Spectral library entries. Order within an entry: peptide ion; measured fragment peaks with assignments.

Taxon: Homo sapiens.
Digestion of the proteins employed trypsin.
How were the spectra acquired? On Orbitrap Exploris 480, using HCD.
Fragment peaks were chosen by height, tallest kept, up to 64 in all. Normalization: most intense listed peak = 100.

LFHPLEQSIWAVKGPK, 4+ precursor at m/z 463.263
120.0809;99 [immonium F]
129.1024;53 [y1-H2O]
130.0653;27
130.0859;10 [y1-NH3]
132.0812;7
136.0758;30
143.1182;7
147.1129;15 [y1]
159.0917;100 [immonium W]
166.0613;10
170.0602;7
173.1287;21
175.1189;21
183.1127;10
183.1492;19 [PL-CO internal]
187.0879;10
187.1443;36
211.1436;12 [PL internal]
215.1396;19
228.4489;6
228.4806;20
233.1649;7 [a2]
235.1158;7
244.1659;11 [y2]
249.0723;11
257.1387;11 [FH-CO internal]
258.1231;7 [WA internal]
265.1186;6
268.1079;11
285.1345;39 [FH internal]
290.6841;15
301.1869;32 [y3]
340.1858;10 [PLE internal]
360.0289;9
384.7247;10 [y7-NH3^2]
393.2363;15 [y7^2]
398.2191;23 [b3]
418.2452;9
427.2357;11
429.2801;21 [y4]
430.0882;7
467.2780;7 [a4]
495.2702;6 [b4]
513.2598;25
515.2832;6
517.2780;6
526.2820;19
526.7771;6
528.3539;20 [y5]
537.2700;6
555.2961;18
582.8235;8
586.7956;8
599.3876;45 [y6]
608.3545;8 [b5]
624.3141;8
718.4059;7 [y13-NH3^2]
726.9122;9 [y13^2]
737.3924;10 [b6]
785.4670;59 [y7]
821.3981;7
898.5557;6 [y8]
934.4671;6 [b8-H2O]
985.5834;6 [y9]
Match probability: 99%

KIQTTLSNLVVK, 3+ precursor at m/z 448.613
120.0805;10
129.1023;53 [y1-H2O]
130.0863;22 [y1-NH3]
136.0757;100
143.1180;11
147.0439;7
147.1129;38 [y1]
159.0912;8
167.0820;8
167.1184;8
171.1495;7
175.1196;24
185.1285;6
185.1647;7
187.1087;11
187.1439;34
200.1393;9
202.0826;22
212.1039;7
213.1617;8
215.1392;13
228.1346;10
228.4622;17
230.1132;7
246.1811;39 [y2]
249.0992;6
263.6702;11
268.6634;17
269.1576;9
276.1652;8
277.6676;13 [b5-H2O^2]
315.1659;45 [LSN internal]
327.2039;10 [NLV internal]
345.2497;22 [y3]
369.2151;10
370.2477;10 [b3]
389.2496;6
414.2338;21 [SNLV internal]
419.7503;13
453.2828;19 [b4-H2O]
458.2646;11
458.3419;11
460.2907;10
471.2920;11 [b4]
475.2668;10
490.3049;9
514.3122;11
514.8145;15
527.3135;9
536.3212;9
537.3135;8
554.3284;27 [b5-H2O]
563.8481;10
564.3486;26
572.3460;28 [b5]
588.3476;16
590.8228;11
591.3324;8
642.3857;8 [y6-NH3]
659.4077;57 [y6]
685.4242;6 [b6]
701.4333;20
772.4882;19 [y7]
838.4907;19
Match probability: 99%

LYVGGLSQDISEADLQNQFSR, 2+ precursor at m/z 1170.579
129.1018;5
136.0755;21 [immonium Y]
175.1188;12 [y1]
214.1184;8 [VGG internal]
216.0971;5 [SQ internal]
228.1335;11 [GGL internal]
228.4767;13
234.1443;6
249.1593;33 [a2]
262.1508;13 [y2]
277.1541;42 [b2]
299.2066;12
300.1539;5 [ADL internal]
315.1654;6 [GGLS internal]
327.2043;8 [VGGL internal]
331.1241;10 [SQD internal]
341.2187;8
345.2203;6
391.1967;11
409.2201;13 [y3]
414.1870;6
440.2819;5
444.2067;7 [LSQD internal]
445.2456;6
462.2694;12 [a5]
473.2326;5
490.2640;16 [b5]
504.2805;8
537.2778;11 [y4]
540.2365;6
558.2357;8
575.3553;13 [a6]
603.3519;8 [b6]
619.3066;6
651.3188;25 [y5]
657.3189;6
762.3488;5 [y6-NH3]
779.3770;24 [y6]
892.4606;43 [y7]
933.4618;8 [b9]
1007.4878;27 [y8]
1009.4370;5
1078.5258;34 [y9]
1148.5413;5
1161.5620;5 [precursor-H2O^2]
1162.0547;10 [precursor-NH3^2]
1207.5654;28 [y10]
1276.5812;7 [y11-H2O]
1277.5483;8
1294.5984;100 [y11]
1407.6847;38 [y12]
1505.6774;5 [y13-NH3]
1522.7067;43 [y13]
1524.6953;5
1633.7495;10 [y14-NH3]
1650.7656;21 [y14]
1720.7844;8 [y15-NH3]
1737.8071;54 [y15]
1738.7856;41
1739.7480;11
1850.8894;7 [y16]
1907.9210;7 [y17]
1908.8812;8
1964.9109;17 [y18]
Match probability: 99%